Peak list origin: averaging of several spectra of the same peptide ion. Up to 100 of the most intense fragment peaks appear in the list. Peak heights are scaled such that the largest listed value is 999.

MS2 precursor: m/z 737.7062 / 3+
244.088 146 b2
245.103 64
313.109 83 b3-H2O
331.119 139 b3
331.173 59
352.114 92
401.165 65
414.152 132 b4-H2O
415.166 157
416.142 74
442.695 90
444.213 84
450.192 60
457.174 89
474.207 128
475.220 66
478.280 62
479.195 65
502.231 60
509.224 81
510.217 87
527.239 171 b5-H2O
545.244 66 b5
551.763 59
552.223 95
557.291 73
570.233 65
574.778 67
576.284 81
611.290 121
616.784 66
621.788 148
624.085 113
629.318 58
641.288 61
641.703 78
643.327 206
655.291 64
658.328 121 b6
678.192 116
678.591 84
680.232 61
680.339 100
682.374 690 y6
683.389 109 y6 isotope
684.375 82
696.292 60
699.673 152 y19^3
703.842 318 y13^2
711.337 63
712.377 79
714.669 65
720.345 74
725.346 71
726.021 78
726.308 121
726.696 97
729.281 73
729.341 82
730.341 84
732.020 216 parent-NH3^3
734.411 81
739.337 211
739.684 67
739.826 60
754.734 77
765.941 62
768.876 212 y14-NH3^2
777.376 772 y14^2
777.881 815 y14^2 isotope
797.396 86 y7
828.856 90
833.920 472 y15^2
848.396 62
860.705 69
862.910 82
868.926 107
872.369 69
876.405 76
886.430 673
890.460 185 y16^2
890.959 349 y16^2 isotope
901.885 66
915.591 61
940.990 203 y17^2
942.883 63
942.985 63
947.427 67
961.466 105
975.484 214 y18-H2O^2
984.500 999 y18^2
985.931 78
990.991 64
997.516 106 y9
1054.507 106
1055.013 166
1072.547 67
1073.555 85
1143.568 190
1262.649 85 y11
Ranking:
* NESTLIFGSQHSLDPHTTVK, probability 0.99
Molecular formula: C96H151N27O33
Order not fixed by the main ion series: G8-S9, Q10-H11, S12-L13, P15-K20

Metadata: Material from Zea mays was analysed. The experiment used CID for fragmentation.